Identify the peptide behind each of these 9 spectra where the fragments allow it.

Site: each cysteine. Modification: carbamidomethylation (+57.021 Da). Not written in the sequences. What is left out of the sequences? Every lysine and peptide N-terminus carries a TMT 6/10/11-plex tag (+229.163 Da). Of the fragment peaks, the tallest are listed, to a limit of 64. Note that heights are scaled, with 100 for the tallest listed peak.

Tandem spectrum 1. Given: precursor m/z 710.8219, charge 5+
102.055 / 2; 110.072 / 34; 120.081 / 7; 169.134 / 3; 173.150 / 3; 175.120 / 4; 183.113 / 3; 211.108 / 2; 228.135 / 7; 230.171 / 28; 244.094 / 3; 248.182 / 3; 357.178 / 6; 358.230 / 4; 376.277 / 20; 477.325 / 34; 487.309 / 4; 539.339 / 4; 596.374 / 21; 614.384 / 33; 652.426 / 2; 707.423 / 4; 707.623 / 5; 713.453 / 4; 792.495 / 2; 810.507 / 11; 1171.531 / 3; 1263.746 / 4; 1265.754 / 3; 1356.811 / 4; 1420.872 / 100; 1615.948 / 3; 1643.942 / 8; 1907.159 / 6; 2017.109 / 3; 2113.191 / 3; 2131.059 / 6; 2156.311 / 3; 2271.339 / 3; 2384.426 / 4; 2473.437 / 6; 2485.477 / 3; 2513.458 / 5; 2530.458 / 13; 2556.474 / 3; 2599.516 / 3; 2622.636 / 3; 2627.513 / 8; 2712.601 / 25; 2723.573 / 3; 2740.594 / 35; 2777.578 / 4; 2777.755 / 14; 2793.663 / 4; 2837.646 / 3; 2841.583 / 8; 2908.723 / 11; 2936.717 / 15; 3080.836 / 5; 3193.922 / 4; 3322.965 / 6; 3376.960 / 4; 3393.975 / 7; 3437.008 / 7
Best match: not identified
Measured neutral mass: 3549.073 Da

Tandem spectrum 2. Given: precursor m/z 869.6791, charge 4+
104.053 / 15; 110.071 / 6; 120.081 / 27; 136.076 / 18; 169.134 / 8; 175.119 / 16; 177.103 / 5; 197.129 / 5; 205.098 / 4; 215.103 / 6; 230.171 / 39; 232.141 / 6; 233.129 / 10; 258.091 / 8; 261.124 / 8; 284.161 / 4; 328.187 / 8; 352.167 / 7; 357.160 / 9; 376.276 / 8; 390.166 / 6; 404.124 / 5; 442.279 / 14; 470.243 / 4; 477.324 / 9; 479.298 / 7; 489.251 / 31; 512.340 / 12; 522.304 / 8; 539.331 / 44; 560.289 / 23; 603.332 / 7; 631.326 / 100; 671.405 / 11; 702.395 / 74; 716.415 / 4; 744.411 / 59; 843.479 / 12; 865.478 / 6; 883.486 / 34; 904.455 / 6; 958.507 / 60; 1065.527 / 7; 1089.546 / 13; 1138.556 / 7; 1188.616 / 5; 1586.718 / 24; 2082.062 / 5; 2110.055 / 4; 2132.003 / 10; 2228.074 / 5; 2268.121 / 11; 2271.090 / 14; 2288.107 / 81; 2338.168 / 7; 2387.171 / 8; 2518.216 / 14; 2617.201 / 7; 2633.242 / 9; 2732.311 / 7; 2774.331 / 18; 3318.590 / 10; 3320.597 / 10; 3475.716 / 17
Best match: none found
Measured neutral mass: 3474.687 Da

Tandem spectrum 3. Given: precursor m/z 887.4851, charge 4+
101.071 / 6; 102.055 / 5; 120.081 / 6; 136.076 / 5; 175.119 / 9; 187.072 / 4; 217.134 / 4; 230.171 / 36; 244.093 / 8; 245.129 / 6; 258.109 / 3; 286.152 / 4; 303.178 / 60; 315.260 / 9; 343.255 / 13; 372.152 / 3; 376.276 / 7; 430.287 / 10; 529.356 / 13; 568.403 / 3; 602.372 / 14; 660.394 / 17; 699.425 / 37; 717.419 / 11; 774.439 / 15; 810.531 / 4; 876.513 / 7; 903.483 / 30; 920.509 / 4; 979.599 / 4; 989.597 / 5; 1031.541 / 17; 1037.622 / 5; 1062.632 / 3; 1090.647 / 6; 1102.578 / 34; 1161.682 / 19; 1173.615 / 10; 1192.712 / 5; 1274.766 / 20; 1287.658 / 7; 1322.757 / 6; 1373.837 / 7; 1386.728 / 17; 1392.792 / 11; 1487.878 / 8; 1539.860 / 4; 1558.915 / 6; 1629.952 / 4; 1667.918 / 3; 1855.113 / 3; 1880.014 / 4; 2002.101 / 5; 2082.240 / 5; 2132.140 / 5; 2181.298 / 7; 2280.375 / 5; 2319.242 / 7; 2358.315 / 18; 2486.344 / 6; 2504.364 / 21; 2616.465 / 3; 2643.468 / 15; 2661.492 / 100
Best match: TKQYVNEAFQAGAMTCLICIASVKR
Match confidence: 0.90
Theoretical neutral mass: 3545.9129 Da | Precursor error: -0.5 ppm | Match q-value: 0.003 | Measured neutral mass: 3545.911 Da | Order not shown by the fragments: T1-Y4, V5-N6, E7-A8, A11-I18, C19-K24
Explained peaks:
m/z 101.07: immonium Q
m/z 102.06: immonium E
m/z 120.08: immonium F
m/z 136.08: immonium Y
m/z 175.12: y1
m/z 230.17: intact tag
m/z 979.60: b4
m/z 1062.63: y7
m/z 1192.71: b6
m/z 1392.79: b8
m/z 1539.86: b9
m/z 1667.92: b10
m/z 1880.01: y15

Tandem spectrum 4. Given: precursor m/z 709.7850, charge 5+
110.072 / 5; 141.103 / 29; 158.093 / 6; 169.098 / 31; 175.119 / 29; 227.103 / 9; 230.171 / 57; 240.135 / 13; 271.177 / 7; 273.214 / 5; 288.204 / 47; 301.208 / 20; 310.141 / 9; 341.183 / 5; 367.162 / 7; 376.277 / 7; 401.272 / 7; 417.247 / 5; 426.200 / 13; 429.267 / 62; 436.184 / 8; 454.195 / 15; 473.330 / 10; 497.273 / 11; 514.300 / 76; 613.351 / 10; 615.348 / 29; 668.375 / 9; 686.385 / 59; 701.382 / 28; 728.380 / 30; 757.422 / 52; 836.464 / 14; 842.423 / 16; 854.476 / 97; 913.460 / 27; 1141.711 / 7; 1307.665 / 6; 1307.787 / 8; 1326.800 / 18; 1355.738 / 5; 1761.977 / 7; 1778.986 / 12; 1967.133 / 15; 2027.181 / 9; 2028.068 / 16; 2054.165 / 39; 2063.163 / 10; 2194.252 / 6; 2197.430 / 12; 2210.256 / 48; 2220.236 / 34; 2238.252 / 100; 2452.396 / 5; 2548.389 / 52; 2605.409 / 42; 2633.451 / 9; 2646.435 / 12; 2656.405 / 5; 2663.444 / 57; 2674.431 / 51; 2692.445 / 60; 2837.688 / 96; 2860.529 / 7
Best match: AQPSDNAPAKGNKSPSPPDGSPAATPEIR
Match confidence: 0.99
Theoretical neutral mass: 3543.8890 Da | Precursor error: -0.1 ppm | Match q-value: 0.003 | Measured neutral mass: 3543.889 Da | Order not shown by the fragments: P3-S4, P8-K13, P15-S16, P17-S21
Explained peaks:
m/z 141.10: internal AP-CO
m/z 158.09: y1-NH3
m/z 169.10: internal AP
m/z 175.12: y1
m/z 227.10: internal PE
m/z 230.17: intact tag
m/z 240.14: internal APA
m/z 271.18: y2-NH3
m/z 273.21: a1
m/z 288.20: y2
m/z 301.21: b1
m/z 310.14: internal PPD
m/z 341.18: internal PAAT
m/z 367.16: internal PPDG
m/z 401.27: a2
m/z 417.25: y3
m/z 429.27: b2
m/z 454.20: internal PPDGS
m/z 497.27: y4-NH3
m/z 514.30: y4
m/z 613.35: b4
m/z 615.35: y5
m/z 668.38: y6-H2O
m/z 686.39: y6
m/z 728.38: b5
m/z 757.42: y7
m/z 836.46: y8-H2O
m/z 842.42: b6
m/z 854.48: y8
m/z 913.46: b7
m/z 1307.67: y13
m/z 1967.13: b13
m/z 2054.17: b14
m/z 2210.26: a16
m/z 2220.24: b16-H2O
m/z 2238.25: b16
m/z 2674.43: b21-NH3

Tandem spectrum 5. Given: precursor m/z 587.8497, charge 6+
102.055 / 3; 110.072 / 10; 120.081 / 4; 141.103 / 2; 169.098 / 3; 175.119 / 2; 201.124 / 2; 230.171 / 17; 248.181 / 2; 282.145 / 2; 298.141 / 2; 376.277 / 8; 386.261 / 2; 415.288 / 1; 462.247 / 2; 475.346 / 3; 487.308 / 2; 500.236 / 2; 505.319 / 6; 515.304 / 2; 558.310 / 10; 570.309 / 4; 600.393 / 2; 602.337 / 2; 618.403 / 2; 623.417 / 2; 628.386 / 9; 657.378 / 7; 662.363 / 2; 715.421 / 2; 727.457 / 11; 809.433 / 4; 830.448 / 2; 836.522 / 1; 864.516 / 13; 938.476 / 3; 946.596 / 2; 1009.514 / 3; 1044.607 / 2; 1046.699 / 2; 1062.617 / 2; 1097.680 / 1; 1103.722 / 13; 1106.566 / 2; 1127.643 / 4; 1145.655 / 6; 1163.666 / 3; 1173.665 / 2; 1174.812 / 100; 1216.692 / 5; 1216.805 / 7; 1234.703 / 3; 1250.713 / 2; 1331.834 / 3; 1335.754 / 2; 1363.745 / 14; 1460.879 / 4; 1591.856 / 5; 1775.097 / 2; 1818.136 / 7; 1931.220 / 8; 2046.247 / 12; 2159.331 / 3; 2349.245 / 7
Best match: VEGIVHPTTAEIDLKEDIGKALEK
Match confidence: 0.99
Theoretical neutral mass: 3521.0528 Da | Precursor error: +0.5 ppm | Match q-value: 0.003 | Measured neutral mass: 3521.055 Da | Order not shown by the fragments: V1-G3, P7-T8, K20-A21
Explained peaks:
m/z 102.06: immonium E
m/z 110.07: immonium H
m/z 230.17: intact tag
m/z 376.28: y1
m/z 415.29: internal GK
m/z 487.31: a3
m/z 500.24: internal PTTAE
m/z 505.32: y2
m/z 515.30: b3
m/z 600.39: y3-H2O
m/z 602.34: internal KED
m/z 618.40: y3
m/z 628.39: b4
m/z 715.42: internal DLKE
m/z 727.46: b5
m/z 836.52: a6
m/z 864.52: b6
m/z 1044.61: b8-H2O
m/z 1046.70: y5
m/z 1062.62: b8
m/z 1103.72: y6
m/z 1145.66: b9-H2O
m/z 1163.67: b9
m/z 1216.69: b10-H2O
m/z 1216.81: y7
m/z 1234.70: b10
m/z 1331.83: y8
m/z 1335.75: a11
m/z 1363.75: b11
m/z 1460.88: y9
m/z 1591.86: b13
m/z 1818.14: y10
m/z 1931.22: y11
m/z 2046.25: y12
m/z 2159.33: y13

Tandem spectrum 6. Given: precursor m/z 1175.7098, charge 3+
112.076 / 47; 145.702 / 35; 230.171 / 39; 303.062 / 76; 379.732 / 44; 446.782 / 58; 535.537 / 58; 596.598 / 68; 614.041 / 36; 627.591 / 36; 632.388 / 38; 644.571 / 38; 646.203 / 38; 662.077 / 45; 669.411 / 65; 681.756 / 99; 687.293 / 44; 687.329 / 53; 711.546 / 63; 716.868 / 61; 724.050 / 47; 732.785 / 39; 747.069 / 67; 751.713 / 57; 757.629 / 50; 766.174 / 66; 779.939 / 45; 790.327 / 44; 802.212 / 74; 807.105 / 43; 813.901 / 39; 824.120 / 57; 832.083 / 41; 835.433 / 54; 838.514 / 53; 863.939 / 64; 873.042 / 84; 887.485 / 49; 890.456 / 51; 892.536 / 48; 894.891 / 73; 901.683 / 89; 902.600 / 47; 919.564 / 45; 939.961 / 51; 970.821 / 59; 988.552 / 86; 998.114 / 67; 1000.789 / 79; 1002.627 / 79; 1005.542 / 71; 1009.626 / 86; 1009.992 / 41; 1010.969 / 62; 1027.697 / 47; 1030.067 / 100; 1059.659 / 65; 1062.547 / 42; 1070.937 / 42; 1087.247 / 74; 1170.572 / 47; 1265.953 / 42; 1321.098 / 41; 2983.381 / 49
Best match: TQIPLQARELIDTILVKGNAAANIFK
Match confidence: 0.55
Measured neutral mass: 3524.108 Da
Explained peaks:
m/z 230.17: intact tag
m/z 446.78: y6++
m/z 669.41: b4
m/z 892.54: y6

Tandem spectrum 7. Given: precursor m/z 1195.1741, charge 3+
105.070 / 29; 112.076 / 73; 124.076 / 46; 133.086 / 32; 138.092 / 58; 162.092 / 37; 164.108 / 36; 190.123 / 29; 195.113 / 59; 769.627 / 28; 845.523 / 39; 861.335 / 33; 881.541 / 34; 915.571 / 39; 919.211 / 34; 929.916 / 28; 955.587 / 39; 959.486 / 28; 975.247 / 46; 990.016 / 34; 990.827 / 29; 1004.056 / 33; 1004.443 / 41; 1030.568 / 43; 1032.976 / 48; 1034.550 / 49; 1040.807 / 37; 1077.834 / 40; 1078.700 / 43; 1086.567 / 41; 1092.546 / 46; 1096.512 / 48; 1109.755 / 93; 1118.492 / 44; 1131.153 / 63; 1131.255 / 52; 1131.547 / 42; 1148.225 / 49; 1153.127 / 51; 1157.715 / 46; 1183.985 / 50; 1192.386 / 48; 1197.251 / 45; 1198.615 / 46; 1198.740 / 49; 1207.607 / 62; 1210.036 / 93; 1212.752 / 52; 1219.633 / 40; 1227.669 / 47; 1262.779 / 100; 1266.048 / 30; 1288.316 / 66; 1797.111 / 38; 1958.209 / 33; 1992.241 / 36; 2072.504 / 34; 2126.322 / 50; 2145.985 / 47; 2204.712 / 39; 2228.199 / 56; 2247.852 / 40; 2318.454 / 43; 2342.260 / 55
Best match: not identified
Measured neutral mass: 3582.500 Da

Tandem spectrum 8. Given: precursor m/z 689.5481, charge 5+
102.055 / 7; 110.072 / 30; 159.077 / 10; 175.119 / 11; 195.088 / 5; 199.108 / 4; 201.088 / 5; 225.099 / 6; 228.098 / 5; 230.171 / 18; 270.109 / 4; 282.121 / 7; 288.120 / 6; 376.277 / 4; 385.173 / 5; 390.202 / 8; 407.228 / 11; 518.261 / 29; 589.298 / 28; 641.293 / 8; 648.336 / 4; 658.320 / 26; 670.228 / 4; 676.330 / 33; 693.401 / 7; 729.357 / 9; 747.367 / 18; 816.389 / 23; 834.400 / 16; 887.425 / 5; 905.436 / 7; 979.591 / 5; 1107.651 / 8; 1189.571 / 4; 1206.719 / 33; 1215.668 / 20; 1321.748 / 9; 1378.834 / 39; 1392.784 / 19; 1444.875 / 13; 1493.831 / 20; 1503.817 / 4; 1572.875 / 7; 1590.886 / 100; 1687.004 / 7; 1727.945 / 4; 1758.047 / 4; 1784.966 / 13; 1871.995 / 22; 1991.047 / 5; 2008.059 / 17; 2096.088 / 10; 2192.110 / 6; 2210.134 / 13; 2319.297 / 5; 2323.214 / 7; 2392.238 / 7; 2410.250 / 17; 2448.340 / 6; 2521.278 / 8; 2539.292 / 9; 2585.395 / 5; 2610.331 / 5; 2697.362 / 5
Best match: CQASASAESLNSHSGHPTADVQTFQAKR
Match confidence: 0.99
Theoretical neutral mass: 3442.7054 Da | Precursor error: -0.4 ppm | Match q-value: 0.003 | Measured neutral mass: 3442.704 Da | Order not shown by the fragments: S12-H13, T23-K27
Explained peaks:
m/z 102.06: immonium E
m/z 110.07: immonium H
m/z 159.08: internal AS
m/z 175.12: y1
m/z 195.09: internal GH
m/z 199.11: internal PT
m/z 201.09: internal AE
m/z 225.10: internal SH
m/z 230.17: intact tag
m/z 270.11: internal SAE-H2O
m/z 282.12: internal HSG
m/z 288.12: internal SAE
m/z 385.17: internal PTAD
m/z 390.20: b1
m/z 518.26: b2
m/z 589.30: b3
m/z 648.34: a4
m/z 658.32: b4-H2O
m/z 676.33: b4
m/z 729.36: b5-H2O
m/z 747.37: b5
m/z 816.39: b6-H2O
m/z 834.40: b6
m/z 887.43: b7-H2O
m/z 905.44: b7
m/z 979.59: y6
m/z 1107.65: y7
m/z 1206.72: y8
m/z 1321.75: y9
m/z 1392.78: y10
m/z 1493.83: y11
m/z 1572.88: y12-H2O
m/z 1590.89: y12
m/z 1727.95: y13
m/z 1784.97: y14
m/z 1872.00: y15
m/z 1991.05: y16-H2O
m/z 2096.09: y17
m/z 2192.11: y18-H2O
m/z 2210.13: y18
m/z 2323.21: y19
m/z 2392.24: y20-H2O
m/z 2410.25: y20
m/z 2521.28: y21-H2O
m/z 2539.29: y21
m/z 2610.33: y22
m/z 2697.36: y23

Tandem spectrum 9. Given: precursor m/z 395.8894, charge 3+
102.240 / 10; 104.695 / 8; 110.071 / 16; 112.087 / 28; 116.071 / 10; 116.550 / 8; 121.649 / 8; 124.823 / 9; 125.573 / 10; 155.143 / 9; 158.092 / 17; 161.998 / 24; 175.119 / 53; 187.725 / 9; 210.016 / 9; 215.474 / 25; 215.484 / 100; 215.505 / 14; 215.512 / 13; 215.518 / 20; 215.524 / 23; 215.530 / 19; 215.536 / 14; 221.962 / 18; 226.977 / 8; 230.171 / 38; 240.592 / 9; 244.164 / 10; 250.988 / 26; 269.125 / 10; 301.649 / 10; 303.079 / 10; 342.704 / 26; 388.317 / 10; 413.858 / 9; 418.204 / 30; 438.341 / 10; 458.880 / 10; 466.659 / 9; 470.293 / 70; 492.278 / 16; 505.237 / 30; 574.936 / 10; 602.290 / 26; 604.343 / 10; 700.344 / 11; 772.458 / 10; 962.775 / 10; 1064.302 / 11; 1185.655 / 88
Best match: TRPPSGGER
Match confidence: 0.90
Theoretical neutral mass: 1184.6465 Da | Precursor error: -0.1 ppm | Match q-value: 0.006 | Measured neutral mass: 1184.646 Da | Order not shown by the fragments: T1-R2, G6-E8
Explained peaks:
m/z 112.09: immonium R-NH3
m/z 158.09: y1-NH3
m/z 175.12: y1
m/z 230.17: intact tag
m/z 244.16: b2++
m/z 301.65: y6++
m/z 418.20: y4
m/z 470.29: b2-NH3
m/z 505.24: y5
m/z 602.29: y6
m/z 1185.66: p

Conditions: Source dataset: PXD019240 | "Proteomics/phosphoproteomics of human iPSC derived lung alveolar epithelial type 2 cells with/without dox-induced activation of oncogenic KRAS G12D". organism=Homo sapiens. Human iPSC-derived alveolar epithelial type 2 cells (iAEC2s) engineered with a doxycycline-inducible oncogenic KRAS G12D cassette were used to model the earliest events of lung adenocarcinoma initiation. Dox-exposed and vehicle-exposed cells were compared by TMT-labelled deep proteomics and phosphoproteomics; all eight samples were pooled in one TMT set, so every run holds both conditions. The protease used was trypsin. The measurements were made on Q Exactive HF-X. Charge deconvolution was applied to those fragments whose charge was readable.